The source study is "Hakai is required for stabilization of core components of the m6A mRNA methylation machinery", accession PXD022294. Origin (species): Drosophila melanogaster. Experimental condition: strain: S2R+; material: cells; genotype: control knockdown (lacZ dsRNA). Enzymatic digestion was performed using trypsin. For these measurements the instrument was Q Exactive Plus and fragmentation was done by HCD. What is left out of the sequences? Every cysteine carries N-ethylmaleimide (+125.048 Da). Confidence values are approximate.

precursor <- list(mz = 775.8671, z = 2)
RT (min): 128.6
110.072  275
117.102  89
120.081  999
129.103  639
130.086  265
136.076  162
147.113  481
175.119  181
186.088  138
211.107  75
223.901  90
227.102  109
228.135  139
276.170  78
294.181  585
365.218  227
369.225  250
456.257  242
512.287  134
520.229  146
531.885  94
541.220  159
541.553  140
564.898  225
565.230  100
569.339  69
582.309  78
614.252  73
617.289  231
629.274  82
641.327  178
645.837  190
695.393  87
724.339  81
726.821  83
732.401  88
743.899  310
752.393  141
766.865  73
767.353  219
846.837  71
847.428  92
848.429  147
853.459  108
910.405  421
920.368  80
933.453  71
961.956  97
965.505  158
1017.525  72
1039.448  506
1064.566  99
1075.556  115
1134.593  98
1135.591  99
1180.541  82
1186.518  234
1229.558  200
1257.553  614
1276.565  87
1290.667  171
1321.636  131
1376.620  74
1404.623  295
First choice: RFEYQADEFAFK, confident, 99%
Mods: none; Molecular formula: C73H99N17O21; Monoisotopic mass: 1549.7201 Da; Matched intensity: 55%; Bonds covered: 6 of 11; Source protein: CAAX prenyl protease (ste24a, Q7K172); Location: 385-396; Observed mass: 1549.720 Da
Fragment matches: 120.081 [immonium F], 129.103 [y1-H2O], 1257.553 [b10], 294.181 [y2], 1039.448 [b8], 147.113 [y1], 910.405 [b7], 1404.623 [b11], 130.086 [y1-NH3], 1186.518 [b9], 365.218 [y3], 767.353 [p-NH3++], 1229.558 [y10-H2O], 641.327 [y5], 136.076 [immonium Y], 520.229 [b8++], 512.287 [y4], 629.274 [b10++], 724.339 [b5], 276.170 [y2-H2O], 1376.620 [y11-H2O], 766.865 [p-H2O++]